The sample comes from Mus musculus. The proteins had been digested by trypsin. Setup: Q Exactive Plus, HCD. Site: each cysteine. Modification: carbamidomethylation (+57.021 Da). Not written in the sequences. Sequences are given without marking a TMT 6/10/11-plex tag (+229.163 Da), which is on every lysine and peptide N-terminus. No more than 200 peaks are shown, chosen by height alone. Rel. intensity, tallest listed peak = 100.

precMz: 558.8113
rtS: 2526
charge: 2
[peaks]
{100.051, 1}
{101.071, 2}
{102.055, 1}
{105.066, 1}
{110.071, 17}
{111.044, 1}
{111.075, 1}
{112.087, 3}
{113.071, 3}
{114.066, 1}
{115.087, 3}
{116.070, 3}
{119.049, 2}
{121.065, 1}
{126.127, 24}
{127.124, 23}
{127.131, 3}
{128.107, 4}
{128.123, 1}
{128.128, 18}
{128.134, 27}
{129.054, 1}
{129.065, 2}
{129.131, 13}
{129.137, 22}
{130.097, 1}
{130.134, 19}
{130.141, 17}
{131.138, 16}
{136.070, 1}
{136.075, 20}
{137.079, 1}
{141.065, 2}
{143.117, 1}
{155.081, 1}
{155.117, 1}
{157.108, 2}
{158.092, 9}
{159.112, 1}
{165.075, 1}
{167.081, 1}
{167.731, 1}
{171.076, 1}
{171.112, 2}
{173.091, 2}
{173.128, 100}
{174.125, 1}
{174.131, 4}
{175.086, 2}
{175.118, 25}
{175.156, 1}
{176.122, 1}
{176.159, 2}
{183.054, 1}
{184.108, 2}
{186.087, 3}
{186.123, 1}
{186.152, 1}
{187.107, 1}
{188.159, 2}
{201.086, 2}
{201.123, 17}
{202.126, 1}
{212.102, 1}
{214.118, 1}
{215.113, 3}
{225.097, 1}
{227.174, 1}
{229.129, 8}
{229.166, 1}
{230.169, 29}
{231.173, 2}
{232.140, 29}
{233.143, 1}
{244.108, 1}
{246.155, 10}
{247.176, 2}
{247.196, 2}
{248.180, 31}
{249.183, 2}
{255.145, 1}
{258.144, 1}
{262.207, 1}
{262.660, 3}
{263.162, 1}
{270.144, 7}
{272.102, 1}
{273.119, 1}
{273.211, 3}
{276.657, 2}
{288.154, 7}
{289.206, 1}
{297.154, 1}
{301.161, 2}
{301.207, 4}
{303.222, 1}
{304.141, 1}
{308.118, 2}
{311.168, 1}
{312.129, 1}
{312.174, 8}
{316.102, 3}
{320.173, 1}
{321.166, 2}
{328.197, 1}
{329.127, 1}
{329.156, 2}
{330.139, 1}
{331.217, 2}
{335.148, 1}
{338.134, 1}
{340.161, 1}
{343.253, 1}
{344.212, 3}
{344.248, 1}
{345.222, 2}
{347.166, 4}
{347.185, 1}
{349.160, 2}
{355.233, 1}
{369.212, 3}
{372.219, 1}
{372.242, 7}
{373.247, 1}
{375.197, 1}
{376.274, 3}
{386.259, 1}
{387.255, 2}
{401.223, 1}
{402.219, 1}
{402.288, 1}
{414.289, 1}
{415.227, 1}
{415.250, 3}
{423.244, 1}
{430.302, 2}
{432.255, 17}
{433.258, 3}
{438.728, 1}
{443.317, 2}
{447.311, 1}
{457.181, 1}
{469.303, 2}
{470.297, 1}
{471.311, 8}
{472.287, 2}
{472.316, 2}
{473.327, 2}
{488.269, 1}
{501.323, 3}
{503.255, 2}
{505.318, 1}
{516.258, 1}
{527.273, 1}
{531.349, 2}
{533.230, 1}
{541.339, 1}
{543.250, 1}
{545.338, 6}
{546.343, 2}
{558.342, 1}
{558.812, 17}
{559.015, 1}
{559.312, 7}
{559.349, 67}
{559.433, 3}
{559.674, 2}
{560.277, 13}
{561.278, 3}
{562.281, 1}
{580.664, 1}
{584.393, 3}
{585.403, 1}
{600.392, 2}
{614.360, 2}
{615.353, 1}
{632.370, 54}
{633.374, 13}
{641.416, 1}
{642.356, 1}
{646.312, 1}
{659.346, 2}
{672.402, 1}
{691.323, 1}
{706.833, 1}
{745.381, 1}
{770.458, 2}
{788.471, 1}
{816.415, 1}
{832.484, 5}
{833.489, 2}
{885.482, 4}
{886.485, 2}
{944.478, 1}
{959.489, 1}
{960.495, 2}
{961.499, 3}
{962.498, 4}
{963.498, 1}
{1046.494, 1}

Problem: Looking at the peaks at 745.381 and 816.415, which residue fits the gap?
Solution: Gap 71.034: alanine (A), residue mass 71.037.

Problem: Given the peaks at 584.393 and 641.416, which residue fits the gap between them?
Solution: The peaks are 57.023 apart, matching glycine (G) with residue mass 57.021.

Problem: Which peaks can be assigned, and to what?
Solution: y(1) +R = 175.118; y(2) +G = 232.140; y(3) +N[Deamidated] = 347.166; y(5) +GE = 533.230; y(6) +L = 646.312; y(7) +V = 745.381; y(8) +A = 816.415; b(1) +A = 301.207; b(2) +A = 372.242; b(3) +V = 471.311; b(4) +L = 584.393; b(5) +G = 641.416; b(6) +E = 770.458; b(7) +N[Deamidated] = 885.482; y(1)-H2O = 157.108; y(1)-NH3 = 158.092; y(2)-NH3 = 215.113; y(3)-H2O = 329.156; y(3)-NH3 = 330.139; a(1) = 273.211; a(2) = 344.248; a(3) = 443.317; parent(2+) = 558.812; imm(E) = 102.055; imm(R-NH3) = 112.087; cleaved tag = 230.169; reporter ion = 126.127; reporter ion = 127.124; reporter ion = 127.131; reporter ion = 128.123; reporter ion = 128.128; reporter ion = 128.134; reporter ion = 129.131; reporter ion = 129.137; reporter ion = 130.134; reporter ion = 130.141; reporter ion = 131.138; y(1)+i = 176.122; cleaved tag+i = 231.173; y(2)+i = 233.143; b(2)+i = 373.247; b(3)+i = 472.316; parent(2+)+i = 559.312; b(7)+i = 886.485

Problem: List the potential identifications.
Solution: AAVLGEN[Deamidated]GR (0.99)

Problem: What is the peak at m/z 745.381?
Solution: Ion y(7) is the peak at m/z 745.381: the last 7 residues (VLGENGR), charge 1+.

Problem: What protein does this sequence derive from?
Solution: RNA-binding protein Raly (Raly, Q64012), residues 70 to 78.

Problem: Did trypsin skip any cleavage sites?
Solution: No missed cleavages.

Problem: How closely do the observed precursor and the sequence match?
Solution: m/z calculated: 558.8142. Resulting error: -5.1 ppm.